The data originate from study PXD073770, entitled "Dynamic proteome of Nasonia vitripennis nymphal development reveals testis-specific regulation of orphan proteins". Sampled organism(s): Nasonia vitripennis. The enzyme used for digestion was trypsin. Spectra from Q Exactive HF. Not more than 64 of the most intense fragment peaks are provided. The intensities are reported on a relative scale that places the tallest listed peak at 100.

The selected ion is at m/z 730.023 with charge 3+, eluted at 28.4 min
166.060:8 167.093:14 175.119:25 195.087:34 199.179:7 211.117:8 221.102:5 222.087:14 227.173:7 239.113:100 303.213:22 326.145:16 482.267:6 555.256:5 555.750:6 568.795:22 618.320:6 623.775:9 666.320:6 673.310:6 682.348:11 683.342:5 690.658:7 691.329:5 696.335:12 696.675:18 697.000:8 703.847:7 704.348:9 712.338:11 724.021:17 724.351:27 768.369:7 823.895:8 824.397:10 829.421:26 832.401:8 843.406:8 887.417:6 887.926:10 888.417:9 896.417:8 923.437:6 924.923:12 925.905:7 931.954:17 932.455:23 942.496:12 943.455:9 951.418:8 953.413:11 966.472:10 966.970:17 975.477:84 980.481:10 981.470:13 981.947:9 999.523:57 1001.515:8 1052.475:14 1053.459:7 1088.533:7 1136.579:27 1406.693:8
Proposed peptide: THSAQQEGNVHGLFSYEKR (prob. 0.99)
Elemental formula: C94H142N30O31; Matched intensity: 75%; Cleavages seen: 14 of 18; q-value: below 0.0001; Precursor neutral mass: 2187.047 Da; Order not fixed by the main ion series: A4-Q5, G8-N9, S15-E17
Annotation: 167.093: HG-CO internal, 175.119: y1, 195.087: HG internal, 211.117: a2, 221.102: b2-H2O, 239.113: b2, 303.213: y2, 326.145: b3, 568.795: y9²⁺, 618.320: y10²⁺, 623.775: b12²⁺, 682.348: y5, 696.335: y18³⁺, 696.675: y18³⁺ M+1, 724.021: precursor-H2O³⁺, 724.351: precursor-NH3³⁺, 768.369: y13²⁺, 823.895: y14-NH3²⁺, 824.397: y14-NH3²⁺ M+1, 829.421: y6, 832.401: y14²⁺, 887.926: y15-NH3²⁺, 923.437: y16-NH3²⁺, 931.954: y16²⁺, 932.455: y16²⁺ M+1, 942.496: y7, 953.413: b9, 966.472: y17-H2O²⁺, 966.970: y17-NH3²⁺, 975.477: y17²⁺, 999.523: y8, 1052.475: b10, 1136.579: y9, 1406.693: y12